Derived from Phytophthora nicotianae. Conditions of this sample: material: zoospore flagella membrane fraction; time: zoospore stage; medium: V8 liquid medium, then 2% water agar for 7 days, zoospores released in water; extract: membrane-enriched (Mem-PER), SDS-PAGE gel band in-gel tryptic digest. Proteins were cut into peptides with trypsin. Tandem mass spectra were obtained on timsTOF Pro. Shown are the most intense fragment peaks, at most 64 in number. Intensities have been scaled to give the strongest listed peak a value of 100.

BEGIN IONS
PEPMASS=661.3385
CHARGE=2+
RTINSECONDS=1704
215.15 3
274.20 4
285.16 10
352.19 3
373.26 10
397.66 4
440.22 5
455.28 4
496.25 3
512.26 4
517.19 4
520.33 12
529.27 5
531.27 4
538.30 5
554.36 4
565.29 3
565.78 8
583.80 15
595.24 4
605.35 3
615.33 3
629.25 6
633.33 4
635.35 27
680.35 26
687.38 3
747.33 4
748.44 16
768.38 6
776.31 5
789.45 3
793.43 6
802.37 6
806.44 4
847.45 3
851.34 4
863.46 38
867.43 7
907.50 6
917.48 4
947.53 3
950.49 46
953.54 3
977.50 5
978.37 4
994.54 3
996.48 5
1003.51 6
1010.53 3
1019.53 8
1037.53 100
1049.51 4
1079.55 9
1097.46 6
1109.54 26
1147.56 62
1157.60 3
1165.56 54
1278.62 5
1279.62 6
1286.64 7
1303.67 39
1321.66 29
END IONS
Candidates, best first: {"GVQSSDLDFVVR": "99%"}
Elemental formula: C57H92N16O20
Calculated monoisotopic mass: 1320.6674 Da
Mass error: -3.7 ppm
Matched intensity: 46%
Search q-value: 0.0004
Order taken from the database: G1-Q3
Interpreted peaks:
y9 1037.53
b11 1147.56
y8 950.49
y7 863.46
y5 635.35
y6 748.44
y4 520.33
y3 373.26
b3 285.16
y9-H2O 1019.53
b8 802.37